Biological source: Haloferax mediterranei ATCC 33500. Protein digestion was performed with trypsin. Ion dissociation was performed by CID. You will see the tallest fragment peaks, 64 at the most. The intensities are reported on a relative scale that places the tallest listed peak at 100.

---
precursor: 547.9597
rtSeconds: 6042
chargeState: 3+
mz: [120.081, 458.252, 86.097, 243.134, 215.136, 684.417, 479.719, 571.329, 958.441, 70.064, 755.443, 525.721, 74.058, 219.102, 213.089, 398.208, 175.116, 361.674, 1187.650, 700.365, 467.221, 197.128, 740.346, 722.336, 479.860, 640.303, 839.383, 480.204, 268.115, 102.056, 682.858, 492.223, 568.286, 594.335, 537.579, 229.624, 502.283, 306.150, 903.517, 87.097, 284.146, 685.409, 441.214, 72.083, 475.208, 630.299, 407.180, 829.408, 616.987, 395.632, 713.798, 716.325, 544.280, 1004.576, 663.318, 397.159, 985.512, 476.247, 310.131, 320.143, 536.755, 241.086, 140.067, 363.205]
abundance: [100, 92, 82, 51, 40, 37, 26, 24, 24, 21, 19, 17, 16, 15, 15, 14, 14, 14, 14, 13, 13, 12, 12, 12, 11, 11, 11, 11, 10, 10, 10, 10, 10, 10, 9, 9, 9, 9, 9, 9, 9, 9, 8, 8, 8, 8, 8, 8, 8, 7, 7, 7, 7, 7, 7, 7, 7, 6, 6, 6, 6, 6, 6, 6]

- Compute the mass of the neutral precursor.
  Computed: 1640.857 Da. Method: (m/z − 1.00728) × 3.

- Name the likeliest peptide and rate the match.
  LEPDPSTFAILPWR
Assignment confidence: 0.99
Competing matches: none close

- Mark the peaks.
  immonium P (70.06) | immonium L/I (86.10) | immonium F (120.08) | y1 (175.12) | a2 (215.14) | y3(2+) (229.62) | b2 (243.13) | y3-NH3 (441.21) | y3 (458.25) | y8(2+) (502.28) | y4 (571.33) | y10(2+) (594.34) | y5 (684.42) | y12(2+) (700.37) | b7-H2O (722.34) | b7 (740.35) | y6 (755.44) | b9 (958.44) | y10 (1187.65)

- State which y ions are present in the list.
  y1, y3, y4, y5, y6, y8, y10 and y12.